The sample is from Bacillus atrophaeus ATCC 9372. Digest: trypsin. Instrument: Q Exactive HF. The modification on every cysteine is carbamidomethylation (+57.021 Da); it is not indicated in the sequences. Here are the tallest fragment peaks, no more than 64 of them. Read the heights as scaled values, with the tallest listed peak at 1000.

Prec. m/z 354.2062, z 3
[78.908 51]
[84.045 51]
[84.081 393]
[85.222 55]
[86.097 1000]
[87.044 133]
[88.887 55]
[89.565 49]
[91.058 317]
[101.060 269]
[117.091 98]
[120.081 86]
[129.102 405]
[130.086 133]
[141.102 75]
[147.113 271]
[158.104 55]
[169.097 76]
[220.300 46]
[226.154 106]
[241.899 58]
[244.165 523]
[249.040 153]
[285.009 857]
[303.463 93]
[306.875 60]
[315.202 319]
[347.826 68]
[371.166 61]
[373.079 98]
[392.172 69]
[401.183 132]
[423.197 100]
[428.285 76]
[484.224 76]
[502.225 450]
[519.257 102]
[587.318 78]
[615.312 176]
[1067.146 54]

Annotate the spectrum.
imm E-H2O (84.045) | imm K-NH3 (84.081) | imm L/I (86.097) | imm F (120.081) | y1-H2O+ (129.102) | y1-NH3+ (130.086) | internal-AP-CO (141.102) | y1+ (147.113) | y3++ (158.104) | internal-AP (169.097) | y2-H2O+ (226.154) | y2+ (244.165) | y3+ (315.202) | y4+ (428.285) | b4-H2O+ (502.225) | b5-H2O+ (615.312)

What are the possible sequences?
EFKDILAPK
Conf.: 99%

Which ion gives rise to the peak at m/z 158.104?
The ion observed at m/z 158.104 is y3++. It represents the last 3 residues (APK), charge 2+.

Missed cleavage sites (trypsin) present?
1; cleavage was missed after K3.

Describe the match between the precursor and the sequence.
Theoretical m/z = 354.2061, thus error = +0.3 ppm.

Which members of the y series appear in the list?
y1, y2, y3 and y4.